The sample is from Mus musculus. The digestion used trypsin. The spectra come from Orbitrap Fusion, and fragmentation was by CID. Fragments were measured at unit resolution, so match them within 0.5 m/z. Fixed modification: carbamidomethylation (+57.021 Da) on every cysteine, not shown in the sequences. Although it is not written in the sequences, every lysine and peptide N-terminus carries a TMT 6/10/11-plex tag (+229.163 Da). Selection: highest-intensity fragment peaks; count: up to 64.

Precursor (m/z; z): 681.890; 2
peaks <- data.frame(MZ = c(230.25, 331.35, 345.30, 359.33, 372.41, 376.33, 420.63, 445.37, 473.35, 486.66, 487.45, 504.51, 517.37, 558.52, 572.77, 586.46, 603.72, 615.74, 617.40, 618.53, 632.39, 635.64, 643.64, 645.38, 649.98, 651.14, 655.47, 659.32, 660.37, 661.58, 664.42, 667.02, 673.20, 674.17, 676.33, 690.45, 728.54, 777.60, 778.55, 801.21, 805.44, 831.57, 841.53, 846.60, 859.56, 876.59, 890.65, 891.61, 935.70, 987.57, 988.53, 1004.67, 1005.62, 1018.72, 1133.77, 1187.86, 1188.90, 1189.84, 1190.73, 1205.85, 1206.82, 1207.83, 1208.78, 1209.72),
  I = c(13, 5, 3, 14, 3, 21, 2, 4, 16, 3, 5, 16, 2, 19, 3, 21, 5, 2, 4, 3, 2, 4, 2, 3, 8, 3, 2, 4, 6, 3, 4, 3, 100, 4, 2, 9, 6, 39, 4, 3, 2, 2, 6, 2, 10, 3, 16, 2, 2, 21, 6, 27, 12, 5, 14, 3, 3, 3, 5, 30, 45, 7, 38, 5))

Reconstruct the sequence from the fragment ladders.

The precursor m/z of 681.890 at charge 2+ translates to a neutral mass of 1361.765 Da.

With water plus a proton (19.018) as the starting point, the y ladder from the C-terminus reads:
y1 376.33: +357.31 = K(+229.16)
y2 504.51: +128.18 = Q
y3 690.45: +185.94 = W
y4 777.60: +87.15 = S
y5 890.65: +113.05 = L/I
y6 1004.67: +114.02 = N
Interval from the last y ion to the full peptide (MH+): 358.10 = E with the terminal +229.16

Reading the b ions from the N-terminus, with a proton (1.007) as the start:
b1 359.33: +358.32 = E with the terminal +229.16
b2 473.35: +114.02 = N
b3 586.46: +113.11 = L/I
b5 859.56: +273.10 = perhaps C(+57.02) + L/I, or S + W (order unknown)
b6 987.57: +128.01 = Q
Difference between MH+ less water and the last b ion: 357.19 = K(+229.16)

Result: ENLSWQK, 1361.771 Da (calculated). The mass differences alone cannot distinguish L from I.

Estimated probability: 0.99
Ions assigned: 331.35 [a1], 359.33 [b1], 376.33 [y1], 445.37 [a2], 473.35 [b2], 487.45 [y2-NH3], 504.51 [y2], 558.52 [a3], 586.46 [b3], 655.47 [b4-H2O], 673.20 [parent-H2O++], 690.45 [y3], 777.60 [y4], 778.55 [y4 13C], 831.57 [a5], 841.53 [b5-H2O], 859.56 [b5], 890.65 [y5], 891.61 [y5 13C], 987.57 [b6], 988.53 [b6 13C], 1004.67 [y6], 1005.62 [y6 13C]